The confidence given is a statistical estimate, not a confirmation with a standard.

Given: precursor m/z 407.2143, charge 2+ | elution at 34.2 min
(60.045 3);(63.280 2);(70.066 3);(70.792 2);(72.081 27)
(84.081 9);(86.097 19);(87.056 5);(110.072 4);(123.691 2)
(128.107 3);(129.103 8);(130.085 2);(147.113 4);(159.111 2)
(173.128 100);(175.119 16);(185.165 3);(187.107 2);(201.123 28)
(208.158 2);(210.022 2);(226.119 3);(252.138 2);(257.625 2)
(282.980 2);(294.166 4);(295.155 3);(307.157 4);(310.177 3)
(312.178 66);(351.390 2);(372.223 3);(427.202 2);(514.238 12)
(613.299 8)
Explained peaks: y1 +R at 175.119 | y2 +H at 312.178 | y3 +D at 427.202 | y4 +S at 514.238 | y4^2 at 257.625 | y5 +V at 613.299 | y5^2 at 307.157 | b2 +SL at 201.123 | y2-18 at 294.166 | y2-17 at 295.155 | a1 at 60.045 | a2 at 173.128 | internal VS-28 at 159.111 | internal VS at 187.107 | imm. V at 72.081 | imm. L/I at 86.097 | imm. H at 110.072
Proposed sequence: SLVSDHR
P(correct): 99%
Monoisotopic mass: 812.4141 Da; Share of listed intensity explained: 83%; Bonds covered: 5 of 6; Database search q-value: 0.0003; Protein match: Alkaline shock response membrane anchor protein AmaP (SPD_1588, A0A0H2ZMQ5); Observed mass: 812.414 Da

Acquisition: The study covers Streptococcus pneumoniae TIGR4 and Streptococcus pneumoniae D39. Digested with trypsin. Spectra were acquired on Q Exactive HF.